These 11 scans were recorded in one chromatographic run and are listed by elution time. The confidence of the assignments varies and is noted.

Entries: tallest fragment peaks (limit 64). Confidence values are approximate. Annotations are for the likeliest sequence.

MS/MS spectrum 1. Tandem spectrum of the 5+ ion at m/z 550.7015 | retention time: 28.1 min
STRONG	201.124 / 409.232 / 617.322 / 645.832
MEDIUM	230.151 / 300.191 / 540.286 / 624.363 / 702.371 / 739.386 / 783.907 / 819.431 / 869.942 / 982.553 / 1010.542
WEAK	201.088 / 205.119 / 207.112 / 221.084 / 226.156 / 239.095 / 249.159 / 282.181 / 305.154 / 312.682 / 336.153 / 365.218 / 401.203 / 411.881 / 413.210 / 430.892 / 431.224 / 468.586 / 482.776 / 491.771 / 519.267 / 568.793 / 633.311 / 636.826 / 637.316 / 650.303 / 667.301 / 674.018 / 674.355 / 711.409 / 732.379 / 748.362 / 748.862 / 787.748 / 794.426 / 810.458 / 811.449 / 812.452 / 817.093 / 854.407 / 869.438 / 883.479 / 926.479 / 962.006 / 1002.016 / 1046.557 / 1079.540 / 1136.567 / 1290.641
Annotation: {"409.23": "y3 +PHR", "205.12": "y3++", "624.36": "y5 +SK", "312.68": "y5++", "739.39": "y6 +D", "854.41": "y7 +D", "1079.54": "y9 +PK", "540.29": "y9++", "1136.57": "y10 +G", "568.79": "y10++", "617.32": "y11++ +P", "411.88": "y11+++", "1290.64": "y12 +G", "645.83": "y12++", "430.89": "y12+++", "702.37": "y13++ +L", "468.59": "y13+++", "783.91": "y14++ +Y", "819.43": "y15++ +A", "869.94": "y16++ +T", "926.48": "y17++ +L", "962.01": "y18++ +A", "1010.54": "y19++ +P", "674.02": "y19+++", "817.09": "y23+++", "201.12": "b2 +TV", "300.19": "b3 +V", "365.22": "b7++", "636.83": "y12-H2O++", "637.32": "y12-NH3++", "1002.02": "y19-NH3++", "282.18": "b3-H2O", "711.41": "b7-H2O", "201.09": "int(AE)", "226.16": "int(KP)", "230.15": "int(TK)", "336.15": "int(TAY)", "401.20": "int(VAET)", "431.22": "y12+++ M+1", "674.36": "y19+++ M+1"}
Hits:
- TVVAETKPALTAYLGPGPKDDSKPHR picked at isotope +1 0.99
Calculated monoisotopic mass: 2747.4606 Da
From protein: Phosphatidylethanolamine-binding protein (BJF96_g6221, A0A2J8FCZ7)
Measured neutral mass: 2748.471 Da (M+1 peak)
Residues the ladder does not order: T1-V2, A4-K7, P18-K19, S22-K23, P24-R26

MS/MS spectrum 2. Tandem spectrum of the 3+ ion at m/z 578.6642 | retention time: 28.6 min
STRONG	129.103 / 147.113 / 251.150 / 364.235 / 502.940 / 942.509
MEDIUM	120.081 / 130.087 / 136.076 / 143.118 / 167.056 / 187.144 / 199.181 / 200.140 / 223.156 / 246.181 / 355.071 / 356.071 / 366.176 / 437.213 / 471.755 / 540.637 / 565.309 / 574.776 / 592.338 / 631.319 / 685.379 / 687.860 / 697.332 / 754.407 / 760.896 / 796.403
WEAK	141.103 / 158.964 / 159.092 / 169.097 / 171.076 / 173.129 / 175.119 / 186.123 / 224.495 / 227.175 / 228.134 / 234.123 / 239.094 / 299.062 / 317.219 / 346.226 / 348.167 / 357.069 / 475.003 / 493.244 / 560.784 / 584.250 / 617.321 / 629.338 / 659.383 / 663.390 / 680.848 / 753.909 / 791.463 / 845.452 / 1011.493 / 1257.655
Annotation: {"147.11": "y1 +K", "246.18": "y2 +V", "659.38": "y5 +HYL", "845.45": "y7 +GE", "942.51": "y8 +P", "471.76": "y8++", "685.38": "y12++", "753.91": "y13++ +H", "502.94": "y13+++", "540.64": "y14+++ +L", "227.18": "b2 +IL", "364.24": "b3 +H", "592.34": "b5 +LD", "663.39": "b6 +A", "791.46": "b7 +K", "687.86": "b12++", "129.10": "y1-H2O", "130.09": "y1-NH3", "346.23": "b3-H2O", "199.18": "a2", "366.18": "int(HLD)", "437.21": "int(HLDA)", "584.25": "int(PGEHY)", "697.33": "int(PGEHYL)", "136.08": "immonium Y", "754.41": "y13++ M+1"}
Hits:
- ILHLDAKPGEHYLVK picked at isotope +1 0.99
Calculated monoisotopic mass: 1731.9672 Da
Measured neutral mass: 1732.971 Da (M+1 peak)
Residues the ladder does not order: L4-D5, G9-E10, H11-Y12

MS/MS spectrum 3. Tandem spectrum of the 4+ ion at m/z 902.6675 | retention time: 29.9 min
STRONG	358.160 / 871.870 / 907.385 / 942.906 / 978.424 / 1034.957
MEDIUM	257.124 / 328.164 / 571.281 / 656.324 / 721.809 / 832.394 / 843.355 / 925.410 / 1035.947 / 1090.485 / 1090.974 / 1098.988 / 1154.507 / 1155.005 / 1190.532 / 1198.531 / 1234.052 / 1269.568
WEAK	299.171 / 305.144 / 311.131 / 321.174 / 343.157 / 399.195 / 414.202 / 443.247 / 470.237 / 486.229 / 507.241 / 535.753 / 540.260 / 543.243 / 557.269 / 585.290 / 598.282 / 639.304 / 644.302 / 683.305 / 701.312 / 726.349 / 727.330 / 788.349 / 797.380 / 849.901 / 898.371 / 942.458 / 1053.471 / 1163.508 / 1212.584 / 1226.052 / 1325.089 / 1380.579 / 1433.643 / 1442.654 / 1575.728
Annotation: {"321.17": "y3 +SSK", "507.24": "y5 +GE", "701.31": "y6 +H[Carbamidomethyl]", "788.35": "y7 +S", "925.41": "y8 +H", "1053.47": "y10 +AG", "1190.53": "y11 +H", "721.81": "y13++ +HD", "843.36": "y16++ +GAD", "871.87": "y17++ +G", "907.39": "y18++ +A", "942.91": "y19++ +A", "978.42": "y20++ +A", "1034.96": "y21++ +L", "1098.99": "y22++ +Q", "1198.53": "y24++ +AQ", "1234.05": "y25++ +A", "1269.57": "y26++ +A", "358.16": "b3 +IED", "585.29": "b5 +LN", "656.32": "b6 +A", "942.46": "b9 +SAQ", "1212.58": "b12 +QAA", "1154.51": "b35+++", "683.31": "y6-H2O", "898.37": "y18-H2O++", "1090.49": "y22-NH3++", "1325.09": "y27-NH3++", "639.30": "b6-NH3", "797.38": "b8-NH3", "257.12": "int(QQ)", "299.17": "int(LNA)", "328.16": "int(AQQ)", "399.20": "int(AQQA)"}
Hits:
- IEDLNASAQQAAAQQLAAAGGADHDHAGHSH[Carbamidomethyl]GESSK 0.55
- IEDLNASAQQAAAQQLAAAGGADHDHAGH[Carbamidomethyl]SHGESSK 0.05
- IEDLNASAQQAAAQQLAAAGGADHDHAGHSHGE[Carbamidomethyl]SSK 0.05
Measured neutral mass: 3606.641 Da

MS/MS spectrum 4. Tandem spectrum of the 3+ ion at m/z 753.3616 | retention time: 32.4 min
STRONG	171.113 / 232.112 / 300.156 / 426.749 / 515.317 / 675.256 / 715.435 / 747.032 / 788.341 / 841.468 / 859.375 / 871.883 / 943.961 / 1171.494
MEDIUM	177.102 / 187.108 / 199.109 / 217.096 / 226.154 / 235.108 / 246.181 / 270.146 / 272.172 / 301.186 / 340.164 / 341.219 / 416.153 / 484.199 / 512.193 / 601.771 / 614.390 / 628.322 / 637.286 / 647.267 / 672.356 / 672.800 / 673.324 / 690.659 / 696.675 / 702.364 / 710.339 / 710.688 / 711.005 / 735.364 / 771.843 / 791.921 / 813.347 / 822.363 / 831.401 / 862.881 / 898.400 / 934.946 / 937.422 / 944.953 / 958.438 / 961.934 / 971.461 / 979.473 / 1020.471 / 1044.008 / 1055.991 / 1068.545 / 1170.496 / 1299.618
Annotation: {"246.18": "y2 +VK", "515.32": "y5 +PTA", "614.39": "y6 +V", "715.44": "y7 +T", "426.75": "y8++ +H", "1299.62": "y12", "735.36": "y14++ +AV", "791.92": "y15++ +I", "628.32": "y17+++ +HY", "512.19": "b4", "675.26": "b5 +Y", "788.34": "b6 +I", "859.38": "b7 +A", "958.44": "b8 +V", "822.36": "b14++", "871.88": "b15++ +V", "1055.99": "b19++", "1171.49": "b10-H2O", "813.35": "b14-H2O++", "862.88": "b15-H2O++", "961.93": "b17-H2O++", "232.11": "a2", "484.20": "a4", "747.03": "precursor-H2O+++", "171.11": "int(AV)", "199.11": "int(PT)", "270.15": "int(PTA)", "416.15": "int(DHY)"}
Hits:
- C[Carbamidomethyl]VDHYIAVC[Carbamidomethyl]ASEHTVPTAVK picked at isotope +1 0.99
Calculated monoisotopic mass: 2256.0667 Da
From protein: 26S proteasome regulatory subunit RPN2 (BJF96_g937, A0A2J8FT30)
Measured neutral mass: 2257.063 Da (M+1 peak)
Residues the ladder does not order: C1-D3, C9-E12, P16-A18

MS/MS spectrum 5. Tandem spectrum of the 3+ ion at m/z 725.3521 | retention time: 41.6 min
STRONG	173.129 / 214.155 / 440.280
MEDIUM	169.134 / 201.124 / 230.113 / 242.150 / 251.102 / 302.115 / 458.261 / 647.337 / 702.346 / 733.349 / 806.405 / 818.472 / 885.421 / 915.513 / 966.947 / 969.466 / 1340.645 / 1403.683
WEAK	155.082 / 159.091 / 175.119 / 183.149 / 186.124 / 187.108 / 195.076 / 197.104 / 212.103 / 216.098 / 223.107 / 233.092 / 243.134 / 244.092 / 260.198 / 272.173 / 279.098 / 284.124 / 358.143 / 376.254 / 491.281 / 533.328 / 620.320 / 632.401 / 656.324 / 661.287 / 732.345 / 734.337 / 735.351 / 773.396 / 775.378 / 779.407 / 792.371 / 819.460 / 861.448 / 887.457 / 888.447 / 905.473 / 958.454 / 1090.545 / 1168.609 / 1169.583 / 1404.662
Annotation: {"376.25": "y3 +KTK", "491.28": "y4 +D", "620.32": "y5 +E", "806.41": "y6 +W", "969.47": "y7 +Y", "1169.58": "y9 +SL", "1340.65": "y11 +GN", "735.35": "y12++ +E", "792.37": "y13++ +N", "885.42": "y15++ +SV", "966.95": "y16++ +Y", "242.15": "b2 +[Carbamidomethyl]-AI", "214.16": "a2", "159.09": "immonium W"}
Hits:
- [Carbamidomethyl]-AIYSVNEGNSLYWEDKTK 0.65
Measured neutral mass: 2173.034 Da

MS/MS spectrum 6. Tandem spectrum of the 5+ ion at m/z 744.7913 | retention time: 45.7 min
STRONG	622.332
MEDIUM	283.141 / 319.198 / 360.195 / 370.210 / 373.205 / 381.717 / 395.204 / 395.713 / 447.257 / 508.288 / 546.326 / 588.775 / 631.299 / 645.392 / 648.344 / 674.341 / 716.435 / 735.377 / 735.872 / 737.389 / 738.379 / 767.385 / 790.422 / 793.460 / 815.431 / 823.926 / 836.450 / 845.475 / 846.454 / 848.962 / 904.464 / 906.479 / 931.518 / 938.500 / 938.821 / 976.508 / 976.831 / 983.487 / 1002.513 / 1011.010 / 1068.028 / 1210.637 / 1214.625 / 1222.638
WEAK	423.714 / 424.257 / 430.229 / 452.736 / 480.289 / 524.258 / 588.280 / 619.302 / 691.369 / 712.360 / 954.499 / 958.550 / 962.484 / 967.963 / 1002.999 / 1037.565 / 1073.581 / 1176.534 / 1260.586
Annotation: {"319.20": "y3 +TAK", "447.26": "y4 +Q", "546.33": "y5 +V", "645.39": "y6 +V", "716.44": "y7 +A", "845.48": "y8 +E", "958.55": "y9 +I", "1073.58": "y10 +D", "1210.64": "y11 +H", "767.39": "y14++ +GHE", "823.93": "y15++ +L", "962.48": "y17++ +NY", "1011.01": "y18++ +P", "674.34": "y18+++", "1068.03": "y19++ +N", "712.36": "y19+++", "1222.64": "y22++ +PVI", "815.43": "y22+++", "938.50": "y26+++", "976.51": "y27+++ +N", "395.20": "b4", "508.29": "b5 +I", "622.33": "b6 +N", "360.20": "b7++ +P", "790.42": "b8 +A", "395.71": "b8++", "904.46": "b9 +N", "452.74": "b9++", "848.96": "b17++", "954.50": "b19++ +PN", "430.23": "y4-NH3", "283.14": "int(NPA)", "370.21": "int(PSGK)", "424.26": "int(PVIN)"}
Hits:
- GSIHINPANPSGKPVINPNYLGHEHDIEAVVQTAK picked at isotope +3 0.99
Calculated monoisotopic mass: 3715.9071 Da
From protein: Glucose-methanol-choline oxidoreductase N-terminal domain-containing protein (BJF96_g6545, A0AA44WIA3)
Measured neutral mass: 3718.920 Da (M+3 peak)
Residues the ladder does not order: G1-H4, P10-K13, P14-I16, G22-E24, T33-K35

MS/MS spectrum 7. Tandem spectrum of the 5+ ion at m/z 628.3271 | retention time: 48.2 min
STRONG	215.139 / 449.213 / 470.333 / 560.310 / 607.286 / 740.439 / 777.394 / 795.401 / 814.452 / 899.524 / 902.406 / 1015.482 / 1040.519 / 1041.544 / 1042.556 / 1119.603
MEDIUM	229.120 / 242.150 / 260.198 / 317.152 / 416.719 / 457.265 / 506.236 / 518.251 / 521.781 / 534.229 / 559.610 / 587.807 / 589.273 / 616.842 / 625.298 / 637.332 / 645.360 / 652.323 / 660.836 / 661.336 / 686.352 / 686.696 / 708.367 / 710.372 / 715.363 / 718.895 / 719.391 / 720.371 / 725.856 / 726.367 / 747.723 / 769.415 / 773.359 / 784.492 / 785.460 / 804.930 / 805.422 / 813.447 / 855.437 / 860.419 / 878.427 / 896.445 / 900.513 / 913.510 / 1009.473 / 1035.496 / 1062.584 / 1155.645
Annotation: {"260.20": "y2 +IK", "470.33": "y4 +PI", "784.49": "y7 +DAK", "899.52": "y8 +D", "1062.58": "y9 +Y", "1119.60": "y10 +G", "560.31": "y10++", "616.84": "y11++ +L", "645.36": "y12++ +G", "718.90": "y13++ +F", "769.42": "y14++ +T", "804.93": "y15++ +A", "686.35": "y19+++", "715.36": "y20+++ +S", "747.72": "y21+++ +P", "625.30": "b6", "795.40": "b8 +LG", "896.45": "b9 +T", "710.37": "y13-NH3++", "449.21": "b4-H2O", "506.24": "b5-H2O", "607.29": "b6-H2O", "720.37": "b7-H2O", "777.39": "b8-H2O", "878.43": "b9-H2O", "215.14": "int(TL)", "534.23": "int(PSPDH)", "719.39": "y13++ M+1"}
Hits:
- ETVHGTLGTPSPDHVATFGLGYDDAKPIIK picked at isotope +1 0.99
Calculated monoisotopic mass: 3135.5877 Da
From protein: Peptide hydrolase (BJF96_g6525, A0A2J8EW69)
Measured neutral mass: 3136.599 Da (M+1 peak)
Residues the ladder does not order: E1-T6, L7-G8, P12-V15, D24-K26, P27-I28, I29-K30

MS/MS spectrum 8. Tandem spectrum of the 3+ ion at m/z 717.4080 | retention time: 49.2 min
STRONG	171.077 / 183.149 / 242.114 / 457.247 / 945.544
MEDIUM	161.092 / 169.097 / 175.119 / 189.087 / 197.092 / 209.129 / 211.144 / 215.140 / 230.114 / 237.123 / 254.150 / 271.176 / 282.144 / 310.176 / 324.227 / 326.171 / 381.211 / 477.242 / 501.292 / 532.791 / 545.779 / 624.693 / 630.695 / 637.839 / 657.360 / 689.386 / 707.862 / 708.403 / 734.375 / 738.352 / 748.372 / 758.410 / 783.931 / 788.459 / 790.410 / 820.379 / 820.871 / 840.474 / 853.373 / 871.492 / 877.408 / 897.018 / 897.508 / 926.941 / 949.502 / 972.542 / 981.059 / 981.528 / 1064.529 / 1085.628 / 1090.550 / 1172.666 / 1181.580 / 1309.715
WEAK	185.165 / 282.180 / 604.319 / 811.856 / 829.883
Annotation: {"310.18": "y2 +YK", "457.25": "y3 +F", "657.36": "y5 +TV", "758.41": "y6 +T", "871.49": "y7 +I", "972.54": "y8 +T", "1085.63": "y9 +L", "1172.67": "y10 +S", "1309.72": "y11 +H", "783.93": "y13++ +KE", "897.02": "y15++ +IL", "945.54": "y16++ +P", "630.70": "y16+++", "981.06": "y17++ +A", "189.09": "b2 +ST", "840.47": "b8", "532.79": "b10++ +HS", "171.08": "b2-H2O", "242.11": "b3-H2O", "161.09": "a2", "169.10": "int(AP)", "183.15": "int(PI-CO)", "211.14": "int(PI)", "215.14": "int(LT)", "282.18": "int(API)", "324.23": "int(PIL)"}
Hits:
- STAPILKEHSLTITTVFYK picked at isotope +1 0.99
Calculated monoisotopic mass: 2148.1831 Da
Measured neutral mass: 2149.202 Da (M+1 peak)
Residues the ladder does not order: S1-T2, K7-E8, T15-V16, Y18-K19

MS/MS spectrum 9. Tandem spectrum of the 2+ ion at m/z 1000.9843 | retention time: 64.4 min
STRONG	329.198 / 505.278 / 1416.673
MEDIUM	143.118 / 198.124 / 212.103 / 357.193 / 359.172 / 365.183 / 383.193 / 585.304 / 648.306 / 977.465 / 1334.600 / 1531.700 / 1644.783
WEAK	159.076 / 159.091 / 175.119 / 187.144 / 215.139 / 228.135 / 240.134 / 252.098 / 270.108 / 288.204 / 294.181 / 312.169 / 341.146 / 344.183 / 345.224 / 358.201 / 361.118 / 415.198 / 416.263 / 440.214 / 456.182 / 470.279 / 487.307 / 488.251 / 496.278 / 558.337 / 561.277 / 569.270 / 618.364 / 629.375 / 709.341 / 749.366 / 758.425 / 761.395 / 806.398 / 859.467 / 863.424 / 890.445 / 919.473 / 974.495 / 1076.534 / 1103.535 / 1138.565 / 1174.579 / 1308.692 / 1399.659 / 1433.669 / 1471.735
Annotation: {"175.12": "y1 +R", "561.28": "y5", "648.31": "y6 +S", "761.40": "y7 +I", "977.47": "y9 +SE", "1076.53": "y10 +V", "1416.67": "y13 +PNE", "1531.70": "y14 +D", "1644.78": "y15 +L", "357.19": "b2 +[Carbamidomethyl]-IW", "470.28": "b3 +L", "585.30": "b4 +D", "359.17": "y3-NH3", "1399.66": "y13-NH3", "143.12": "a1", "329.20": "a2", "212.10": "int(PN)", "341.15": "int(PNE)", "415.20": "int(WLD)", "440.21": "int(LDPN)", "159.09": "immonium W"}
Hits:
- [Carbamidomethyl]-IWLDPNEVSEISNANSR 0.75
Measured neutral mass: 1999.954 Da

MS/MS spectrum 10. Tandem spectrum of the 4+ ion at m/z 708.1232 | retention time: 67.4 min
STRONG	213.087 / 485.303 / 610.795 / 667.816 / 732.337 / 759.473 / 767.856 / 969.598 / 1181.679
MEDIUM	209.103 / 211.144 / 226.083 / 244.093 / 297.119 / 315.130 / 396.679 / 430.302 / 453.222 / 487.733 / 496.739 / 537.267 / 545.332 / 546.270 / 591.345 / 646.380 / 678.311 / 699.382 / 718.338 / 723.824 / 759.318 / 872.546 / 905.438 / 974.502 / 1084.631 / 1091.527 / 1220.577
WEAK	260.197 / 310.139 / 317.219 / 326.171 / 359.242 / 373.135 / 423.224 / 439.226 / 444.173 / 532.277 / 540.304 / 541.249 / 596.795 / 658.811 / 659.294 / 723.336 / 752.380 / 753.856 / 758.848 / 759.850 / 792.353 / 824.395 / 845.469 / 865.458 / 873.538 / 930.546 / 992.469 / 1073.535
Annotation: {"260.20": "y2 +LK", "317.22": "y3 +G", "430.30": "y4 +L", "545.33": "y5 +D", "646.38": "y6 +T", "872.55": "y8 +LL", "969.60": "y9 +P", "485.30": "y9++", "1084.63": "y10 +D", "1181.68": "y11 +P", "591.35": "y11++", "209.10": "b2 +HA", "541.25": "b5 +QGF", "678.31": "b6 +H", "792.35": "b7 +N", "396.68": "b7++", "905.44": "b8 +L", "453.22": "b8++", "992.47": "b9 +S", "496.74": "b9++", "546.27": "b10++ +V", "1220.58": "b11 +E", "610.80": "b11++", "667.82": "b12++ +N", "732.34": "b13++ +E", "767.86": "b14++ +A", "824.40": "b15++ +L", "487.73": "b9-H2O++", "1073.54": "b10-H2O", "537.27": "b10-H2O++", "658.81": "b12-H2O++", "723.34": "b13-H2O++", "723.82": "b13-NH3++", "758.85": "b14-H2O++", "211.14": "int(LP)", "213.09": "int(PD)", "226.08": "int(EN-H2O)", "244.09": "int(EN)", "297.12": "int(NEA-H2O)", "310.14": "int(PDP)", "315.13": "int(NEA)", "326.17": "int(LPD)", "373.14": "int(ENE)", "423.22": "int(LPDP)", "444.17": "int(ENEA)", "540.30": "int(PLLTD)"}
Hits:
- HAQGFHNLSVENEALPDPLLTDLGLK picked at isotope +1 0.99
Calculated monoisotopic mass: 2827.4505 Da
From protein: Phosphoglycerate mutase family protein (BJF96_g2764, A0A444RTC0)
Measured neutral mass: 2828.464 Da (M+1 peak)
Residues the ladder does not order: H1-A2, Q3-F5, L25-K26

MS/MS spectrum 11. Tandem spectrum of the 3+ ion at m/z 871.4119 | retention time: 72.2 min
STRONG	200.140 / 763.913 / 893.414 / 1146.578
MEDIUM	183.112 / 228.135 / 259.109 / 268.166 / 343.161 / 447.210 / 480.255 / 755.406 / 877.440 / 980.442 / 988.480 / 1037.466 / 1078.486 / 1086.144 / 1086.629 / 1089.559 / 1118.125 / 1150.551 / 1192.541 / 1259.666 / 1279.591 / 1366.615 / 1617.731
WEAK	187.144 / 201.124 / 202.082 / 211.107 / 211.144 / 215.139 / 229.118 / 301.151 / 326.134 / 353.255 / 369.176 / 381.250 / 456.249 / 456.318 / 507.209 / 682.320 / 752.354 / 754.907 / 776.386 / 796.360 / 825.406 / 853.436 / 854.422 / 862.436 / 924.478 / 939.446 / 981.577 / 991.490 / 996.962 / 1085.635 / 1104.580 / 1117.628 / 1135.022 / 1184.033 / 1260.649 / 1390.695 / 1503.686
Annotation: {"480.26": "y4", "682.32": "y6 +SD", "796.36": "y7 +N", "893.41": "y8 +P", "447.21": "y8++", "980.44": "y9 +S", "1037.47": "y10 +G", "1150.55": "y11 +L", "1279.59": "y12 +E", "1366.62": "y13 +S", "1503.69": "y14 +H", "752.35": "y14++", "1617.73": "y15 +N", "939.45": "y17++ +FI", "996.96": "y18++ +D", "1078.49": "y19++ +Y", "1135.02": "y20++ +L", "1192.54": "y21++ +D", "228.14": "b2 +NI", "343.16": "b3 +D", "456.25": "b4 +L", "1184.03": "y21-NH3++", "211.11": "b2-NH3", "326.13": "b3-NH3", "200.14": "a2", "201.12": "int(ID-CO)", "202.08": "int(NS)", "229.12": "int(ID)", "507.21": "int(DLYD)"}
Hits:
- NIDLYDFINHSELGSPNSDASFR picked at isotope +1 0.99
Calculated monoisotopic mass: 2610.1987 Da
Measured neutral mass: 2611.214 Da (M+1 peak)
Residues the ladder does not order: N1-I2, F7-I8, S18-D19, A20-R23

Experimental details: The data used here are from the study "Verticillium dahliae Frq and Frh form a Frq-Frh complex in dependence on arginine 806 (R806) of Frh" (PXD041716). Source species: Verticillium dahliae JR2. Mycelia grown 2 days in simulated xylem medium in light; GFP-trap pull-down; chloroform-methanol extraction; trypsin digestion with RapiGest; StageTip cleanup; LC-MS/MS on Q Exactive HF (HCD); MaxQuant/Perseus label-free analysis. Sample conditions: strain: JR2; material: mycelium; medium: simulated xylem medium (liquid); time: 2 days. Digestion of the proteins employed trypsin. Instrument: Q Exactive HF; fragmentation: HCD.